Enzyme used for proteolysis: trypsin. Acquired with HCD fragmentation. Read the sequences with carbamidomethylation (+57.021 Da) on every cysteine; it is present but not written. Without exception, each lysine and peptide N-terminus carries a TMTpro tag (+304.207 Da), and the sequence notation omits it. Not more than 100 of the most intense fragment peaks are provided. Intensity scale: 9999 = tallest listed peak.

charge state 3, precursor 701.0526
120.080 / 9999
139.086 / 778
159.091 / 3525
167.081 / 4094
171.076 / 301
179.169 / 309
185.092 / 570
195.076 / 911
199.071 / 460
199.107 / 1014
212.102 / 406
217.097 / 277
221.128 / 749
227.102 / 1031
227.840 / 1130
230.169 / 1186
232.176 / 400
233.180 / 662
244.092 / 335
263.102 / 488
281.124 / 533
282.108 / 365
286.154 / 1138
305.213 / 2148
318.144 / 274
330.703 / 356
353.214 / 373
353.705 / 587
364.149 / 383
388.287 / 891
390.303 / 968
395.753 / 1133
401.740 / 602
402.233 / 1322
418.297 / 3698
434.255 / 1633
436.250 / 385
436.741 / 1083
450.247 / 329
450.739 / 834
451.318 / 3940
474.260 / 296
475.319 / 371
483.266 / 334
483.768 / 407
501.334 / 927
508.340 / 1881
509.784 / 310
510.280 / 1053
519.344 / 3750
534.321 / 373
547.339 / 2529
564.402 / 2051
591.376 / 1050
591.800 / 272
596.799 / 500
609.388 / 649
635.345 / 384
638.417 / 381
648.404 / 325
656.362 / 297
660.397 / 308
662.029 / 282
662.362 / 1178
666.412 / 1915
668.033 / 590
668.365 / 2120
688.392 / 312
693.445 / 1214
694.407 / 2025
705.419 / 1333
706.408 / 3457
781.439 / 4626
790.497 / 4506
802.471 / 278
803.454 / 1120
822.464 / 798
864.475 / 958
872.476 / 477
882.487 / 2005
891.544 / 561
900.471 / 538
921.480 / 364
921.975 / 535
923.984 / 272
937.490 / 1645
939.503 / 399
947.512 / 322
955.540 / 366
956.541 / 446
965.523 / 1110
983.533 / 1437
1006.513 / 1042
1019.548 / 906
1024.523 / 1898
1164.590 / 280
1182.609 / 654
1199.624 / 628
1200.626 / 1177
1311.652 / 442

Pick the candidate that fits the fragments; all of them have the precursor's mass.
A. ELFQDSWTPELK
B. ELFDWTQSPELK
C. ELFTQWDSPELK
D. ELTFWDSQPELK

A. Ion types: b and y; matched: 13 for A, 9 for B, 9 for C and 8 for D.

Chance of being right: 99%
Peak assignments: 120.080 F immonium, 159.091 W immonium, 305.213 whole tag, 395.753 y(4)^2, 434.255 b(1), 451.318 y(1), 519.344 a(2), 547.339 b(2), 564.402 y(2), 666.412 a(3), 693.445 y(3), 694.407 b(3), 790.497 y(4), 822.464 b(4), 891.544 y(5), 937.490 b(5), 1006.513 b(6)-H2O, 1024.523 b(6), 1311.652 b(8)